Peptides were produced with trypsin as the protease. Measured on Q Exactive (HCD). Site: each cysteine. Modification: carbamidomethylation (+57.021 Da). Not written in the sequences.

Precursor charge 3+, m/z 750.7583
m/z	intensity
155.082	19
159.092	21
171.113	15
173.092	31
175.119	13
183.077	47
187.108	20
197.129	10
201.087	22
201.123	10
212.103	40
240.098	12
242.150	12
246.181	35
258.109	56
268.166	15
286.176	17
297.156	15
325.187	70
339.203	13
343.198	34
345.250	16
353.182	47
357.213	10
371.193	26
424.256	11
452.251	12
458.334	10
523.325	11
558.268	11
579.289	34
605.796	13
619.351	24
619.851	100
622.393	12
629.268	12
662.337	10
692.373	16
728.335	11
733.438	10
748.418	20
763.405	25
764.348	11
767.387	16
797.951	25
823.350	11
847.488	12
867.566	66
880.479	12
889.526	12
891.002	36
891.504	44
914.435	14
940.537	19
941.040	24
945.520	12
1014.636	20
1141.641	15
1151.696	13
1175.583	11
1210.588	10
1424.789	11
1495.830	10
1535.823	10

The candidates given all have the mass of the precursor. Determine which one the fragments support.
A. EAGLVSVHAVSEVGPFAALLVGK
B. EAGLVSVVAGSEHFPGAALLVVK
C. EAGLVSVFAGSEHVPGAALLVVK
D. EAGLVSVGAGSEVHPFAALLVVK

Final answer: B, EAGLVSVVAGSEHFPGAALLVVK.

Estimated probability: 99%
Ion assignments:
a2: 173.092
b2-18: 183.077
b2: 201.087
b3-18: 240.098
internal AGL: 242.150
y2: 246.181
b3: 258.109
internal VSV-18: 268.166
internal VSV: 286.176
internal PGAA: 297.156
a4: 343.198
y3: 345.250
b4-18: 353.182
internal GLVS: 357.213
b4: 371.193
b5-18: 452.251
y4: 458.334
internal PGAALL: 523.325
y15(2+): 748.418
y16(2+): 797.951
y17(2+): 847.488
y9: 867.566
y18(2+): 891.002
y18(2+) M+1: 891.504
y19(2+): 940.537
y19(2+) M+1: 941.040
y10: 1014.636
y11: 1151.696
y14: 1424.789
y15: 1495.830